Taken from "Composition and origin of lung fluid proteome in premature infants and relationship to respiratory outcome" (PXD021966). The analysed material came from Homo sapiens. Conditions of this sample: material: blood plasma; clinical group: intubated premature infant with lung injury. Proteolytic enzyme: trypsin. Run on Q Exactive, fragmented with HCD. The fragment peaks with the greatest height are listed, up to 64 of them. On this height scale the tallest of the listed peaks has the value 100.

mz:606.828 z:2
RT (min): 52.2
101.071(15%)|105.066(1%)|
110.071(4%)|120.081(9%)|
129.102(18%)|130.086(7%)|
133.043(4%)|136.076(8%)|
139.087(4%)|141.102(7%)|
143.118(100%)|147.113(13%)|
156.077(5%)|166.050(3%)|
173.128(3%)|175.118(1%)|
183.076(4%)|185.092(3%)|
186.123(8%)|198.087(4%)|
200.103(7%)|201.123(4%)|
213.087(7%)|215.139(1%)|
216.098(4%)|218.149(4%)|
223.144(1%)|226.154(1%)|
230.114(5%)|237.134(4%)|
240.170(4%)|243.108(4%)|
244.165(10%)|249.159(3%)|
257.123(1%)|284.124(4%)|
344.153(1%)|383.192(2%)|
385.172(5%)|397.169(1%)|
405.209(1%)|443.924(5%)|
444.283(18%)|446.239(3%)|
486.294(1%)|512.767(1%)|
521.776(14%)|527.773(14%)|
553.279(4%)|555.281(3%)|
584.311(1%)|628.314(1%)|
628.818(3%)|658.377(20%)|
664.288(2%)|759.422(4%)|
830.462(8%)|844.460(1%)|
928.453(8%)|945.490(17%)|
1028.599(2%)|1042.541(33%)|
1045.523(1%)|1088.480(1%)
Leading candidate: [+57.0215]-LPDATPTELAK (fairly high, 85%) / other (very low, 15%)
Monoisotopic mass: 1211.6398 Da
Explained intensity: 60%
Cleavages seen: 7 of 10
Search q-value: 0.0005
Protein's organism: Homo sapiens
Observed mass: 1211.641 Da
Residues the ladder does not order: P6-L9
Fragment matches:
143.12,a1
1042.54,y10
658.38,y6
129.10,y1-H2O
945.49,y9
521.78,y10(2+)
147.11,y1
928.45,y9-NH3
830.46,y8
130.09,y1-NH3
213.09,internal-PD
385.17,internal-PDAT
284.12,internal-PDA
240.17,a2
201.12,y2-NH3
759.42,y7
218.15,y2
555.28,b5
185.09,internal-PD-CO
383.19,b3
512.77,y10-H2O(2+)